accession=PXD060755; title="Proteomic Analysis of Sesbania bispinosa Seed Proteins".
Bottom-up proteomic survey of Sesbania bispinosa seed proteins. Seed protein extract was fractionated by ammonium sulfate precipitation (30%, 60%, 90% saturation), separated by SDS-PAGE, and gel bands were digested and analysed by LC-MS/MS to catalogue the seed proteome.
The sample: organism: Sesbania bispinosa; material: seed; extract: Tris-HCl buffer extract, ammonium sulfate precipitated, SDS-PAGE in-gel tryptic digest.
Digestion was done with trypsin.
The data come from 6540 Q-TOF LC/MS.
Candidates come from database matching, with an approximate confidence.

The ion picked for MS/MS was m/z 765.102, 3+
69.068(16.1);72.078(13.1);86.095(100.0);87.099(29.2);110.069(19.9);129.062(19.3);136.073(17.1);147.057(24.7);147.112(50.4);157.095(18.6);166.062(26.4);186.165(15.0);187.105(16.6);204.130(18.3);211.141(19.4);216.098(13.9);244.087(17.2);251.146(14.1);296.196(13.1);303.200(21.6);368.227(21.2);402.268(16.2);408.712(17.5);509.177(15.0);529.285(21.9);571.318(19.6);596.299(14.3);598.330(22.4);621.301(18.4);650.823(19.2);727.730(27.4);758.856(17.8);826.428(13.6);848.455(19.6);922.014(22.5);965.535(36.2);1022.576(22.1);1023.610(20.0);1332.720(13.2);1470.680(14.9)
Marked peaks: 86.095 is immonium L/I; 110.069 is immonium H; 147.112 is y1; 187.105 is y2-NH3; 204.130 is y2; 251.146 is b2; 296.196 is internal PVV; 303.200 is y3; 402.268 is y4; 848.455 is b16++; 922.014 is y18++; 965.535 is y19++
Interpretation: IHLSLVANPSHLEAVNPVVVGK (prob. 0.90)
Share of listed intensity explained: 40%
Cleavages seen: 8 of 21
Residues whose order the peaks leave open: I1-H2, L5-N16, P17-V18